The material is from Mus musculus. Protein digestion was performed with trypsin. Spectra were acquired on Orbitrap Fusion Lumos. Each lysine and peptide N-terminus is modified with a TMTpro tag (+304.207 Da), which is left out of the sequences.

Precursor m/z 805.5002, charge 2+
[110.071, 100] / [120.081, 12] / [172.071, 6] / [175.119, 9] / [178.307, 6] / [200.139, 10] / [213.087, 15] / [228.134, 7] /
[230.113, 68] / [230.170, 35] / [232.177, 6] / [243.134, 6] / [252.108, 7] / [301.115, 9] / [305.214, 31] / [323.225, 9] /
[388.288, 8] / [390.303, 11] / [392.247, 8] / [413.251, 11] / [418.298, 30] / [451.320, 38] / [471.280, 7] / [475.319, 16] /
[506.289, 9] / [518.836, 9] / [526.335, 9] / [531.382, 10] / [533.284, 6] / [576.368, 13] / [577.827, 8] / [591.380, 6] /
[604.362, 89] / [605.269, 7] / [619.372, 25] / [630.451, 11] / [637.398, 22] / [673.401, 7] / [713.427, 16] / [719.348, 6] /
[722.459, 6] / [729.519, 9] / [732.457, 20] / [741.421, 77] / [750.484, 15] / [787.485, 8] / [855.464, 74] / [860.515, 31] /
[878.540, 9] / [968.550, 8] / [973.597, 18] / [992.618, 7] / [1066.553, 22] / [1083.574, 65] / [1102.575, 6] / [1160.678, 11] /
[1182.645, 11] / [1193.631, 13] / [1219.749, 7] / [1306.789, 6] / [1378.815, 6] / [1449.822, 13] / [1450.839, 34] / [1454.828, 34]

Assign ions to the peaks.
{"y1 +K": 451.320, "y2 +W": 637.398, "y3 +L": 750.484, "y4 +Q": 878.540, "b1 +S": 392.247, "b3 +GG": 506.289, "b4 +L": 619.372, "b5 +L": 732.457, "b6 +Q": 860.515, "b7 +L": 973.597, "a4": 591.380, "tag ion": 305.214}

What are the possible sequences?
SGGLLQLWK, probability 99%

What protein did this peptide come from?
Pleckstrin homology-like domain family A member 3 (Phlda3, Q9WV95), residues 17 to 25.

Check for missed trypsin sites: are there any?
Zero missed sites.

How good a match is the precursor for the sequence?
The calculated m/z is 805.4997, so the error is +0.6 ppm.

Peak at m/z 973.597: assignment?
The ion b7 gives the peak at m/z 973.597; it corresponds to the first 7 residues (SGGLLQL), charge 1+.